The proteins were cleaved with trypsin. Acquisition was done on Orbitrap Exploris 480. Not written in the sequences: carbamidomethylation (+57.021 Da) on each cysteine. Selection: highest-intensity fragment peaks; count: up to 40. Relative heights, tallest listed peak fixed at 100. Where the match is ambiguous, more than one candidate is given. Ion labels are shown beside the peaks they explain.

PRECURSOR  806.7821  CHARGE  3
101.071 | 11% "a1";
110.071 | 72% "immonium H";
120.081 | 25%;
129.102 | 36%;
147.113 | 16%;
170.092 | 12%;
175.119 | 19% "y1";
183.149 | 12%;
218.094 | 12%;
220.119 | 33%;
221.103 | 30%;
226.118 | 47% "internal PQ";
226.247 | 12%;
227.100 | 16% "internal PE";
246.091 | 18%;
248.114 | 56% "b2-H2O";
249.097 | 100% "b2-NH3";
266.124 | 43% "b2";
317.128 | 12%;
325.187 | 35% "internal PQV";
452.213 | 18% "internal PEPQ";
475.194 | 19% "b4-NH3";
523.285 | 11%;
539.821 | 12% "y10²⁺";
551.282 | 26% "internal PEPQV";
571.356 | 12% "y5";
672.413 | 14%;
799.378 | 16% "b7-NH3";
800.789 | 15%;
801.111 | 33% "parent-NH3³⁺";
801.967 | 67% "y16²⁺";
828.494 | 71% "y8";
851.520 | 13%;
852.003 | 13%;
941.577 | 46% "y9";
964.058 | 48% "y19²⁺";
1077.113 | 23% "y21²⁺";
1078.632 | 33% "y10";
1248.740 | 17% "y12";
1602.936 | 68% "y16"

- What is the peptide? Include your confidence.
  QHPEPQVPGTVGLHLGVTPSVIR (prob. 99%)

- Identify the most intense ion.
  Peak at m/z 249.097, assigned b2-NH3: the first 2 residues (QH), charge 1+ after loss of ammonia.

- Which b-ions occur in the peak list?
  b2.

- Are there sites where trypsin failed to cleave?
  No missed cleavages.